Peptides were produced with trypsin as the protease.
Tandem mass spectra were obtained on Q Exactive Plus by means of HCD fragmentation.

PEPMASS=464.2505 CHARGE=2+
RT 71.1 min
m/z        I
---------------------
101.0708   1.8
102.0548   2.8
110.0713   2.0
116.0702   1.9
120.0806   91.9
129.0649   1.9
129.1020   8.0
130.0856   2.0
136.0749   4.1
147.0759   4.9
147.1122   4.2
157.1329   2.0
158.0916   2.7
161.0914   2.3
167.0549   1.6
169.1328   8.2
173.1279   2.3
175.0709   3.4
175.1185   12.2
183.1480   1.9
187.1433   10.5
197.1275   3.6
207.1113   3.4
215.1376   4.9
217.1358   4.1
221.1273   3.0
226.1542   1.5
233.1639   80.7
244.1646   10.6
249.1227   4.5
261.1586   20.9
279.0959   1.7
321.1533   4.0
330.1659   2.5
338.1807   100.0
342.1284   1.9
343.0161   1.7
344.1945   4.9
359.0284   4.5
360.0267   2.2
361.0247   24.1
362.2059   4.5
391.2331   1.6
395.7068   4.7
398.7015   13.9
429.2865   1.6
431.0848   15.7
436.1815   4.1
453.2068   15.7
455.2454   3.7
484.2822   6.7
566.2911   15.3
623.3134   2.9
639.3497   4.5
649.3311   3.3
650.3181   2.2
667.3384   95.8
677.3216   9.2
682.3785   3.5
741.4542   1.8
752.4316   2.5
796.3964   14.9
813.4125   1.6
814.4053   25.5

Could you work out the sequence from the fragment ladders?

The neutral mass of the precursor (m/z 464.2505, 2+) is 926.486 Da.

The y ions, taken from the C-terminus, build up from water plus a proton (19.018):
y1 175.1185: +156.1007 = R
y2 338.1807: +163.0622 = Y
y3 453.2068: +115.0261 = D
y4 566.2911: +113.0843 = L/I
y5 667.3384: +101.0473 = T
y6 814.4053: +147.0669 = F
Step from the final y ion to the whole peptide (MH+): 113.09 = L/I

b ions, from the N-terminus, starting at a proton (1.007):
b2 261.1586: +260.1513 = tentatively F + L/I, order unknown
b3 362.2059: +101.0473 = T

With a calculated mass of 926.486 Da, LFTIDYR is the matched peptide. These steps cannot tell L from I.

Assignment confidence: confident
Fragment matches:
120.0806: Imm-F
136.0749: Imm-Y
158.0916: y1-NH3
175.1185: y1
187.1433: int. TI-CO
197.1275: int. TI-H2O
215.1376: int. TI
221.1273: int. FT-CO
233.1639: a2
249.1227: int. FT
261.1586: b2
279.0959: int. DY
321.1533: y2-NH3
330.1659: int. TID
338.1807: y2
344.1945: b3-H2O
362.2059: b3
398.7015: y6-H2O++
436.1815: y3-NH3
453.2068: y3
455.2454: prec-H2O++
566.2911: y4
649.3311: y5-H2O
650.3181: y5-NH3
667.3384: y5
796.3964: y6-H2O
814.4053: y6